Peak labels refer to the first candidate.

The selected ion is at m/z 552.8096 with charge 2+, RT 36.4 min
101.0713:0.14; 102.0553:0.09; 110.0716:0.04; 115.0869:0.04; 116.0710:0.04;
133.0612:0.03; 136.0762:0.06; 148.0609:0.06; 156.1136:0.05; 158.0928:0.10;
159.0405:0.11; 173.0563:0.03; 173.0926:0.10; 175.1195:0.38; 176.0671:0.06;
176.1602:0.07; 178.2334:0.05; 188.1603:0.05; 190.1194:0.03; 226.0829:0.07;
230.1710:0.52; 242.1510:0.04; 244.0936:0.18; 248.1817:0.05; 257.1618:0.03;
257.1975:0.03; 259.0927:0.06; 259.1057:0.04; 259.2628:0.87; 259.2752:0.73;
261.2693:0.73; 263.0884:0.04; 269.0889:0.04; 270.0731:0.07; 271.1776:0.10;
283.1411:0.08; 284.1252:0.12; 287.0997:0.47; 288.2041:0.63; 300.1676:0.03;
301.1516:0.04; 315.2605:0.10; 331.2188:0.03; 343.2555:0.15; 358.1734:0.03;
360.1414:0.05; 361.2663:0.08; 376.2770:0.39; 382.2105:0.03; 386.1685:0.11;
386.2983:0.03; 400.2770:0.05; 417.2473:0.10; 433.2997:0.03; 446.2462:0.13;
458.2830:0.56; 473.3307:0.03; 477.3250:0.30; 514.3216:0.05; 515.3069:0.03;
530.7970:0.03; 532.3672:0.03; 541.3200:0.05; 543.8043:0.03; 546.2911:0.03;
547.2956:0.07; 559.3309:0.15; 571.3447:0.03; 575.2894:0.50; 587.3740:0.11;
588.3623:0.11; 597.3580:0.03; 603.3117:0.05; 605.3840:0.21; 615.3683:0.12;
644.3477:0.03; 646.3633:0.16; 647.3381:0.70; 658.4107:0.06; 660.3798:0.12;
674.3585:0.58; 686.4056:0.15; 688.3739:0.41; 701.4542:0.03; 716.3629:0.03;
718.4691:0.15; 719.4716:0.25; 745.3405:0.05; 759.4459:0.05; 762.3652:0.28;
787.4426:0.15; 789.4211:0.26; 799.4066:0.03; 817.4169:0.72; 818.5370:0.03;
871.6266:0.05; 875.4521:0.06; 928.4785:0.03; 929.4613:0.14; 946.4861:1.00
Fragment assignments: 102.0553 Imm-E; 158.0928 y1-NH3; 175.1195 y1; 230.1710 cleaved tag; 271.1776 y2-NH3; 288.2041 y2; 315.2605 a1; 343.2555 b1; 360.1414 internal-TEE; 417.2473 y3; 458.2830 b2; 541.3200 b3-H2O; 543.8043 prec-H2O++; 546.2911 y4; 559.3309 b3; 647.3381 y5; 660.3798 a4; 688.3739 b4; 745.3405 y6-NH3; 762.3652 y6; 789.4211 a5; 799.4066 b5-H2O; 817.4169 b5
Proposed peptide: [+229.1629]-LN[+0.9840]TEEIR - 0.99
Mods: a TMT 6/10/11-plex tag on the N-terminus and deamidation on N2
Theoretical neutral mass: 1103.6025 Da
Precursor mass error: +1.9 ppm
Taxon: Bacillus subtilis

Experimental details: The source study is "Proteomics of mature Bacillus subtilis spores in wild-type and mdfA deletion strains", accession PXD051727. The sample under study is from Bacillus subtilis PY79. Experimental condition: strain: PY79; material: mature spores; extract: high pH reversed-phase peptide fraction; fraction: 1. Protease used: trypsin. Spectrometer: Orbitrap Fusion.